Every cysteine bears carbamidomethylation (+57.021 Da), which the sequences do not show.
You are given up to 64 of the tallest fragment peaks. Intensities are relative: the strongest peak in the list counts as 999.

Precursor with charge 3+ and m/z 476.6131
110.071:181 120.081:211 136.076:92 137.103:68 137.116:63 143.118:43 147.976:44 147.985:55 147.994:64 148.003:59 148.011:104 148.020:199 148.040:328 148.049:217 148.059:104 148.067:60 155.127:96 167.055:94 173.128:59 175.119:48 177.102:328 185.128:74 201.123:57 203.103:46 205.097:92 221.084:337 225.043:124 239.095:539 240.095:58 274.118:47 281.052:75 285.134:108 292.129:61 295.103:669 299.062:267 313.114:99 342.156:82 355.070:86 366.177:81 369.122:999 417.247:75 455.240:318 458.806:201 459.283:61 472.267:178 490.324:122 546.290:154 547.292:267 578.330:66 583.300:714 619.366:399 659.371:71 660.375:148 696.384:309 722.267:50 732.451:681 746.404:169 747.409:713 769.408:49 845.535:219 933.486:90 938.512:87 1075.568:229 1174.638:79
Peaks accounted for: 155.13 = y_1 +K(+8.01), 490.32 = y_4 +HVV, 619.37 = y_5 +E, 732.45 = y_6 +L, 845.54 = y_7 +I, 285.13 = b_2 +HF, 342.16 = b_3 +G, 455.24 = b_4 +L, 583.30 = b_5 +Q, 696.38 = b_6 +I, 938.51 = b_8 +LE, 1075.57 = b_9 +H, 1174.64 = b_10 +V, 137.12 = y_1-H2O, 366.18 = internal-EHV, 110.07 = H immonium, 120.08 = F immonium
Peptide call: HFGLQILEHVVK(+8.01), very high
Explained intensity: 34%
Cleavages seen: 10 of 11
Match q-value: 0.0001
From protein: Exportin-5 (XPO5, Q9HAV4)
Residues: 65-76
Organism: Homo sapiens

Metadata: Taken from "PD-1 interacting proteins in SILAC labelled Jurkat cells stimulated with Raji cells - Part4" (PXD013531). The biological material was derived from Homo sapiens. Jurkat-PD-1-OST cells mixed with SILAC heavy (Lys8/Arg10) Raji cells plus SEE, lysed in n-dodecyl-β-maltoside, Strep-Tactin affinity purification, trypsin digestion; Orbitrap Fusion Lumos HCD data-dependent acquisition. Experimental condition: strain: Jurkat T cells with heavy-labelled Raji B cells; material: PD-1-OST affinity-purified complexes from cell lysate; extract: Strep-Tactin affinity purification. The protease used was trypsin. Analysis was carried out on Orbitrap Fusion Lumos. Note that fragments of known charge are reported as if singly charged.